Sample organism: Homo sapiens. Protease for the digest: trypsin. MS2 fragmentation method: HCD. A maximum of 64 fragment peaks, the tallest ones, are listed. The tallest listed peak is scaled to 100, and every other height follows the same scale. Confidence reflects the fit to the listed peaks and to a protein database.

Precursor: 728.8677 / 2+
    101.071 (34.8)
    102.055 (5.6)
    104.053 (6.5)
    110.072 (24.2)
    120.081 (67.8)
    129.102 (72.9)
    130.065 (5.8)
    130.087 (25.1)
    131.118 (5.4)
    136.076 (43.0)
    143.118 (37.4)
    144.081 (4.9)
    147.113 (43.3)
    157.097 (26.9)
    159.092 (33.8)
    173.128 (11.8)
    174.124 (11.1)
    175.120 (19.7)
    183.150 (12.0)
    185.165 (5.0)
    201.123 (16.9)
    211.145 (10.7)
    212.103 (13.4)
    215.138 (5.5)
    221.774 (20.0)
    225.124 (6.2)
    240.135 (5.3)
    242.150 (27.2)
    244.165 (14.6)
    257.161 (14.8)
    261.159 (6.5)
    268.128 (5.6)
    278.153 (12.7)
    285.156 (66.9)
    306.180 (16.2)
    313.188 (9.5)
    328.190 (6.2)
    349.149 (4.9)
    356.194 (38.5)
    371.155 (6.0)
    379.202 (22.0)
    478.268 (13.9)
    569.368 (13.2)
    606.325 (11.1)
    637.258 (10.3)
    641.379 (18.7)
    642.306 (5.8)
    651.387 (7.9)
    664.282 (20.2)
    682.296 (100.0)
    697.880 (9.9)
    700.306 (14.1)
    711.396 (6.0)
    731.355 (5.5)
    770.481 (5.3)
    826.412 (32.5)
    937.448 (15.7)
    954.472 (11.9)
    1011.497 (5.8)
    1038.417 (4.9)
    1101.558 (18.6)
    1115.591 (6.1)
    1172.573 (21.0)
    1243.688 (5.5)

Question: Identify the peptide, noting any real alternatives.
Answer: [+43.0058]-LQAFQGYQVTMK 0.99

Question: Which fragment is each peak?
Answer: a1+ 129.10; imm. F 120.08; b2+ 285.16; y1+ 147.11; imm. Y 136.08; b3+ 356.19; imm. Q 101.07; y7+ 826.41; b1+ 157.10; y1-NH3+ 130.09; y3+ 379.20; y10+ 1172.57; int VT 201.12; y8-NH3+ 937.45; a2+ 257.16; y4+ 478.27; y2+ 278.15; y8+ 954.47; int VT-CO 173.13; y5+ 606.33; imm. M 104.05; y11-NH3++ 642.31; b2-NH3+ 268.13; int QGY 349.15

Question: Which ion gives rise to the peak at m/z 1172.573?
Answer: m/z 1172.573, ion y10+, the last 10 residues (AFQGYQVTMK), charge 1+.

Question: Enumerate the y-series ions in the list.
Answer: y1, y2, y3, y4, y5, y7, y8 and y10.

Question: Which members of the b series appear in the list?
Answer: b1, b2 and b3.